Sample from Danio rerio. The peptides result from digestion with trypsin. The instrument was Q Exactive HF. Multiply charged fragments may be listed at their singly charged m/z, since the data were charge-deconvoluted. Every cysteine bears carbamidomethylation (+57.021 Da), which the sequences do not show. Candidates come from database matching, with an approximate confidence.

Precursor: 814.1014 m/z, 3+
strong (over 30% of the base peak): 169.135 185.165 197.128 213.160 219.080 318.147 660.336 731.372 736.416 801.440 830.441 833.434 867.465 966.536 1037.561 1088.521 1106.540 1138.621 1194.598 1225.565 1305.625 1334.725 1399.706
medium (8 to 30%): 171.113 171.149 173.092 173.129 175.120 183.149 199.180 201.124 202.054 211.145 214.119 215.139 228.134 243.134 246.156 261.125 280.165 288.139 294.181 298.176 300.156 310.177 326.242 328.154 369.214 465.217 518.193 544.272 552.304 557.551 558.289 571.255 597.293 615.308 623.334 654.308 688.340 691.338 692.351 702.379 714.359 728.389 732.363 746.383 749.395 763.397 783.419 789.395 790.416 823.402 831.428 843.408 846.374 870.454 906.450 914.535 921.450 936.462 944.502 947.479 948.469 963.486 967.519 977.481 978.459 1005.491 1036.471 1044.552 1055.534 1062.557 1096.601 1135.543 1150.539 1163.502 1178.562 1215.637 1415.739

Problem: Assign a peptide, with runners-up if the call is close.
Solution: AM[+15.9949]VFKPSPMTPVTAVMLAEIYK
How sure: 90%

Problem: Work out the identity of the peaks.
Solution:
y2 310.18
y4 552.30
y5 623.33
y6 736.42
y7 867.47
y8 966.54
y9 1037.56
y10 1138.62
y12 1334.73
y21(3+) 790.42
b2 219.08
b3 318.15
b4 465.22
b9 1005.49
b10 1106.54
b10-18 1088.52
int(TPV-18) 280.17
int(TPV) 298.18
int(PVTA) 369.21